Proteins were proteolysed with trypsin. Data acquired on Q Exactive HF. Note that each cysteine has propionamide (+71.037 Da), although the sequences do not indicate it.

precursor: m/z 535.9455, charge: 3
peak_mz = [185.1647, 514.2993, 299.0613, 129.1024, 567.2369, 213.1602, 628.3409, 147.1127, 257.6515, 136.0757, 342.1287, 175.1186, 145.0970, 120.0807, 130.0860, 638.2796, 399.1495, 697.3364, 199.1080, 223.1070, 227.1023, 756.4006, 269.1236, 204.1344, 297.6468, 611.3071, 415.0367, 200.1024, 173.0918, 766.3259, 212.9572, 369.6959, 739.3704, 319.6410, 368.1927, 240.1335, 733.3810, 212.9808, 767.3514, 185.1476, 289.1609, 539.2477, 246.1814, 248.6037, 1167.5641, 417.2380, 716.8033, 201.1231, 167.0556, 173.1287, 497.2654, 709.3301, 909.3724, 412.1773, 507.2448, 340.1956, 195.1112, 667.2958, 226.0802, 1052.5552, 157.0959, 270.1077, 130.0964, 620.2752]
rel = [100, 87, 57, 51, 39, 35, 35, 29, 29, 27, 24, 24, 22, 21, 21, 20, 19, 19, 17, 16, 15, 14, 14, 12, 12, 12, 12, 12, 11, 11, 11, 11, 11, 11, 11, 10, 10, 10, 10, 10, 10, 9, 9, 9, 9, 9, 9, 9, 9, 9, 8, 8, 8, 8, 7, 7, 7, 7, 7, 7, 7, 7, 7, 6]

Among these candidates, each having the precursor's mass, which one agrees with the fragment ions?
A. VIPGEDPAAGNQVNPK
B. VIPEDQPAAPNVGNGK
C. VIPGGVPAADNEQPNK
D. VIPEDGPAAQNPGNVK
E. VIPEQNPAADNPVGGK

Option D: VIPEDGPAAQNPGNVK. Count of matched b and y ions: 5 for A, 7 for B, 3 for C, 12 for D and 5 for E.

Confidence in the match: almost certain
Peak annotations: y1-H2O (129.1024); y1-NH3 (130.0860); y1 (147.1127); a2 (185.1647); b2 (213.1602); internal PAA (240.1335); y2 (246.1814); y5++ (257.6515); internal NPG (269.1236); internal DGP (270.1077); internal PED (342.1287); internal PAAQ (368.1927); internal PEDG (399.1495); y4 (417.2380); y5-NH3 (497.2654); y5 (514.2993); internal PEDGPA (567.2369); b6 (611.3071); y6 (628.3409); y14++ (697.3364); y7-NH3 (739.3704); y7 (756.4006); y11 (1052.5552); y12 (1167.5641)